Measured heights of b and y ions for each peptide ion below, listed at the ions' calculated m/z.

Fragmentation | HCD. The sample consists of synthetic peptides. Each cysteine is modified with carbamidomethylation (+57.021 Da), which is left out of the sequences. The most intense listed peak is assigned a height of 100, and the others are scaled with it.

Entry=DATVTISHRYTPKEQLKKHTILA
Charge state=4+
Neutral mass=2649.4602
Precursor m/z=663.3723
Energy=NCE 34
m/z (Th)	Height	Annotation
187.071	100.00	b2
203.139	51.03	y2
288.119	70.46	b3
387.187	4.72	b4
488.235	3.80	b5
554.330	7.79	y5
590.856	5.80	y10^2+
601.319	5.68	b6
614.323	5.92	b16^3+
671.841	4.86	b12^2+
684.057	9.85	y17^3+
703.430	10.02	y12^2+
721.751	26.49	y18^3+
745.406	7.53	b19^3+
755.434	73.54	y19^3+
788.457	25.93	y20^3+
810.520	6.05	y7
822.139	22.23	y21^3+
982.065	10.31	y16^2+
1025.581	5.89	y17^2+
1082.124	4.05	y18^2+
1132.647	5.27	y19^2+

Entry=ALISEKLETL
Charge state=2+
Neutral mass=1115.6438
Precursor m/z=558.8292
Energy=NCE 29
m/z (Th)	Height	Annotation
132.102	48.02	y1
185.128	74.32	b2
233.150	29.10	y2
298.213	9.14	b3
466.769	9.14	y8^2+
603.371	12.34	y5
732.414	19.01	y6
819.446	100.00	y7
884.509	16.66	b8
932.530	53.22	y8

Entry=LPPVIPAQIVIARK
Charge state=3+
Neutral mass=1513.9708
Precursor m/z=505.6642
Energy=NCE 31
m/z (Th)	Height	Annotation
147.113	33.62	y1
211.144	67.48	b2
293.705	12.06	y5^2+
350.247	3.92	y6^2+
374.251	9.33	y3
407.265	19.40	b4
414.277	4.56	y7^2+
449.795	3.86	y8^2+
487.335	42.75	y4
498.322	48.29	y9^2+
520.349	9.72	b5
554.864	36.23	y10^2+
586.404	55.32	y5
604.398	3.58	y11^2+
652.924	93.85	y12^2+
699.488	26.59	y6
816.498	29.98	b8
827.546	4.84	y7
898.583	3.44	y8
995.636	100.00	y9
1108.720	9.53	y10

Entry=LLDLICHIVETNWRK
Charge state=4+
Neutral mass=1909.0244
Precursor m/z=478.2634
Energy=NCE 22
m/z (Th)	Height	Annotation
147.113	0.31	y1
227.175	13.24	b2
245.150	0.09	y3^2+
302.172	0.18	y4^2+
303.214	0.20	y2
342.202	4.09	b3
352.696	2.76	y5^2+
394.884	0.25	y9^3+
417.217	0.45	y6^2+
433.234	0.25	b7^2+
448.228	1.49	y10^3+
455.286	0.81	b4
466.751	1.31	y7^2+
485.922	7.01	y11^3+
489.293	0.69	y3
489.776	0.07	b8^2+
523.293	1.49	y8^2+
523.617	9.12	y12^3+
539.310	0.07	b9^2+
561.959	100.00	y13^3+
568.370	0.17	b5
591.823	3.11	y9^2+
599.654	28.44	y14^3+
603.336	0.91	y4
603.831	0.14	b10^2+
671.838	8.63	y10^2+
704.384	0.66	y5
711.376	0.11	b12^2+
728.380	8.17	y11^2+
784.922	2.24	y12^2+
833.426	0.83	y6
842.435	1.38	y13^2+
865.460	0.19	b7
932.495	0.28	y7
1045.579	0.10	y8

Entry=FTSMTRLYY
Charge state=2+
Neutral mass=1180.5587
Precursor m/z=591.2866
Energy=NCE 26
m/z (Th)	Height	Annotation
182.081	15.12	y1
249.123	26.64	b2
336.155	1.44	b3
345.145	9.35	y2
362.676	1.59	b6^2+
419.218	1.58	b7^2+
458.229	7.14	y3
500.750	2.16	b8^2+
517.752	2.06	y8^2+
614.330	3.24	y4
715.377	16.05	y5
724.345	6.21	b6
837.429	13.43	b7
846.418	12.65	y6
933.450	100.00	y7
1000.492	13.24	b8
1034.498	20.28	y8

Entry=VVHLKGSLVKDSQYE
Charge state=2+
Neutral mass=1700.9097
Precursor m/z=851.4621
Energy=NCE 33
m/z (Th)	Height	Annotation
148.060	4.31	y1
199.144	2.57	b2
311.124	11.24	y2
336.203	100.00	b3
439.182	1.85	y3
449.287	25.10	b4
467.298	2.55	b9^2+
531.345	1.33	b10^2+
577.382	6.60	b5
588.859	5.80	b11^2+
627.322	1.68	y11^2+
632.375	4.66	b12^2+
634.404	4.33	b6
683.864	2.22	y12^2+
696.404	8.01	b13^2+
721.436	3.34	b7
752.394	21.97	y13^2+
769.336	15.91	y6
777.936	6.52	b14^2+
801.928	4.24	y14^2+
834.520	6.62	b8
868.405	6.73	y7
933.588	15.97	b9
981.489	2.07	y8
1061.683	1.88	b10
1068.521	2.48	y9
1125.542	15.41	y10
1176.710	3.67	b11
1253.637	22.51	y11
1263.742	2.29	b12
1366.721	10.17	y12
1391.801	1.62	b13